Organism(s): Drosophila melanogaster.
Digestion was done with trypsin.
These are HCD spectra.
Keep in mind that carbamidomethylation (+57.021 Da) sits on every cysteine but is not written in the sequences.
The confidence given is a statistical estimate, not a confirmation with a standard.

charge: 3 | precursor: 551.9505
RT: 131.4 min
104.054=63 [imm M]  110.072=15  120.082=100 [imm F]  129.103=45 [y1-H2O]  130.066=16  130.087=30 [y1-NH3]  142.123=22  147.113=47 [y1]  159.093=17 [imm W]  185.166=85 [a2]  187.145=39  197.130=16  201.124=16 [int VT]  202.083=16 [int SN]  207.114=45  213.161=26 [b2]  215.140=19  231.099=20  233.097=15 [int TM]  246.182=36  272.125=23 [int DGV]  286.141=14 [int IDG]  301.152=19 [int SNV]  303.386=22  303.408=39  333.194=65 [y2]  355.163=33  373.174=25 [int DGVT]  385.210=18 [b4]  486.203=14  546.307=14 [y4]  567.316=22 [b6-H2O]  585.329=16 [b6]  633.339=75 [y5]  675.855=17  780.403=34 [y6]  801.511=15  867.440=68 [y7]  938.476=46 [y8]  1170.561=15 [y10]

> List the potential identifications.
VIDGVTMASFSNVWK [firm]

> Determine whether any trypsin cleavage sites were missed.
No.

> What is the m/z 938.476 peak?
It is y8 at m/z 938.476: the last 8 residues (ASFSNVWK), charge 1+.

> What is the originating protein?
Dihydrolipoamide acetyltransferase component of pyruvate dehydrogenase complex (Dbct, Q9VXY3), residues 436 to 450.

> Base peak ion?
For m/z 120.082, the assignment is imm F: the immonium ion of phenylalanine.